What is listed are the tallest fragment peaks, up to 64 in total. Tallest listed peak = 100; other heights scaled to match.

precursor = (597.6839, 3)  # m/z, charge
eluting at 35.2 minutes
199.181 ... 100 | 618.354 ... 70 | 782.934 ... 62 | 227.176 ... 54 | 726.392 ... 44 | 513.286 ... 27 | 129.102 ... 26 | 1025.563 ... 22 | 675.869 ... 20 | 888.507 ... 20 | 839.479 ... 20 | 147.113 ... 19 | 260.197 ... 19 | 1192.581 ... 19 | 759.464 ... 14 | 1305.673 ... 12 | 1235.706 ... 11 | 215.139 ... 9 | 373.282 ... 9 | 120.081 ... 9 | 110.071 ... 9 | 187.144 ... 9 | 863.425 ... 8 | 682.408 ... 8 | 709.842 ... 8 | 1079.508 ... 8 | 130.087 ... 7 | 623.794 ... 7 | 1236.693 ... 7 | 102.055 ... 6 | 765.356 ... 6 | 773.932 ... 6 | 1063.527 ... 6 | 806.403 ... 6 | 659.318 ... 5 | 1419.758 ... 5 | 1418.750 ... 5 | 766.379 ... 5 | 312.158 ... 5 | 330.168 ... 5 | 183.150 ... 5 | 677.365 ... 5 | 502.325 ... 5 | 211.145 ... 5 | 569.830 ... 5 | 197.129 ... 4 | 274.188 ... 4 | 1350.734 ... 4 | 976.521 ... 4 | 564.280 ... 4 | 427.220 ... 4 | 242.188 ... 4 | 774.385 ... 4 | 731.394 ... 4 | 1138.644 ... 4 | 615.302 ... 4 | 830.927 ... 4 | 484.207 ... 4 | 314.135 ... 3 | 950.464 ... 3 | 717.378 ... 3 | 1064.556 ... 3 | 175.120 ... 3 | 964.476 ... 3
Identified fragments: {"y1 +K": 147.113, "y2 +L": 260.197, "y3 +I": 373.282, "y3++": 187.144, "y4 +E": 502.325, "y7 +SAV": 759.464, "y8 +E": 888.507, "y9 +H": 1025.563, "y9++": 513.286, "y10 +L": 1138.644, "y10++": 569.830, "y11 +P": 1235.706, "y11++": 618.354, "y12 +D": 1350.734, "y12++": 675.869, "y13++ +T": 726.392, "y14++ +I": 782.934, "y15++ +L": 839.479, "b2 +IL": 227.176, "b13": 1418.750, "y1-H2O": 129.102, "y1-NH3": 130.087, "y2-H2O": 242.188, "y14-H2O++": 773.932, "a2": 199.181, "int(PL-CO)": 183.150, "int(IT-H2O)": 197.129, "int(PL)": 211.145, "int(IT)": 215.139, "int(ITD-H2O)": 312.158, "int(TDP)": 314.135, "int(ITD)": 330.168, "int(ITDP)": 427.220, "int(PLHES)": 564.280, "immonium E": 102.055, "immonium H": 110.071, "b13 iso1": 1419.758}
Putative peptide: ILITDPLHESAVEILK
Confidence in the match: 99%
Could also be: none found
Monoisotopic mass: 1790.0190 Da | Precursor error: +6.1 ppm | Explained intensity: 80% | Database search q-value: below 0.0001 | Protein: D-3-phosphoglycerate dehydrogenase (serA, Q6LWW6) | Residues the ladder does not order: S10-V12

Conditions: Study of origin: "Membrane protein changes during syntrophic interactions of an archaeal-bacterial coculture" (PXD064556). The study's record names Nitratidesulfovibrio vulgaris str. Hildenborough and Methanococcus maripaludis S2. Sample conditions: treatment: monoculture; material: whole cells; medium: CCMA medium, anaerobic, 37 °C; time: stationary phase. Proteolysis was carried out with trypsin. Tandem mass spectra were obtained on Orbitrap Exploris 480 by means of HCD fragmentation.